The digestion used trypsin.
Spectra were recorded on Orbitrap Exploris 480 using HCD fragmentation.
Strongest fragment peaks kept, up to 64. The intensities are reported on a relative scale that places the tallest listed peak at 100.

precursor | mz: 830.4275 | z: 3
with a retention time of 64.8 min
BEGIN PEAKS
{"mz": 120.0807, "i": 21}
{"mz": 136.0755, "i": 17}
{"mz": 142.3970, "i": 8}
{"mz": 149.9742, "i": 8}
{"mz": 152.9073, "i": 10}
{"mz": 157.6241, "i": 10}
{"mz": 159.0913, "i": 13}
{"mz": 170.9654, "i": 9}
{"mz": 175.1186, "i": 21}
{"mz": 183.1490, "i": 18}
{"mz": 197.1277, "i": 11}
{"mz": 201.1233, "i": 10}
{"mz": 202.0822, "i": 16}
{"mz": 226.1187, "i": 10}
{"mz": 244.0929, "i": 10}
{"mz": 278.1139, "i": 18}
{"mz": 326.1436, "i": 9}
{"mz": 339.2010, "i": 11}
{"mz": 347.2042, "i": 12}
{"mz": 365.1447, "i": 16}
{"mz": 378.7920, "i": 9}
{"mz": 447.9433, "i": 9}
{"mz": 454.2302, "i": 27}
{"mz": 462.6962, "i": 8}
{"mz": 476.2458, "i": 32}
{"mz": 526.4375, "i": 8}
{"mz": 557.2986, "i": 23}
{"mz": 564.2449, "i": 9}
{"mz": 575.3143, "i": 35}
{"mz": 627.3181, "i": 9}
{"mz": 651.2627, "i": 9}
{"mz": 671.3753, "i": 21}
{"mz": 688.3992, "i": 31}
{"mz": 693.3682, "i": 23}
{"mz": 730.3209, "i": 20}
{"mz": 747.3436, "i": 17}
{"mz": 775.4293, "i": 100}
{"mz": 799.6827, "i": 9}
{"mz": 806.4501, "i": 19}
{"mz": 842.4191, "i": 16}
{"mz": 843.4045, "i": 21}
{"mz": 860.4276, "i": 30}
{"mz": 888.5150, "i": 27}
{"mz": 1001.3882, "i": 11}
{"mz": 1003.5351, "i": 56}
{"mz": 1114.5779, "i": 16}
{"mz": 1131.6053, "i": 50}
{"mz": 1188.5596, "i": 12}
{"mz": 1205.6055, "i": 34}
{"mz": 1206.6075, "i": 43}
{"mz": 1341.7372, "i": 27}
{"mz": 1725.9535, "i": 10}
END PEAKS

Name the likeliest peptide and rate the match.
YNSPVWISNSPIQDISLVEATR
Match confidence: high

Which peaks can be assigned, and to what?
m/z 136.0755: immonium Y
m/z 159.0913: immonium W
m/z 175.1186: y1
m/z 197.1277: internal-PV
m/z 201.1233: internal-IS
m/z 202.0822: internal-NS
m/z 244.0929: internal-QD
m/z 278.1139: b2
m/z 339.2010: internal-PIQ
m/z 347.2042: y3
m/z 365.1447: b3
m/z 454.2302: internal-PIQD
m/z 476.2458: y4
m/z 557.2986: y5-H2O
m/z 575.3143: y5
m/z 671.3753: y12^2+
m/z 688.3992: y6
m/z 730.3209: b6-NH3
m/z 747.3436: b6
m/z 775.4293: y7
m/z 842.4191: b7-H2O
m/z 843.4045: b7-NH3
m/z 860.4276: b7
m/z 888.5150: y8
m/z 1003.5351: y9
m/z 1114.5779: y10-NH3
m/z 1131.6053: y10
m/z 1341.7372: y12

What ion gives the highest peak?
mz=775.4293; ion=y7; description=the last 7 residues (SLVEATR), charge 1+

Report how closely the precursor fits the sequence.
By calculation the m/z is 830.4272, which means an error of +0.3 ppm.

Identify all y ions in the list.
y1, y3, y4, y5, y6, y7, y8, y9, y10 and y12.

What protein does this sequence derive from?
Uncharacterized protein (LOC100305993, I1JBN4, Glycine max), residues 63 to 84 (other genes whose proteins hold it: 1).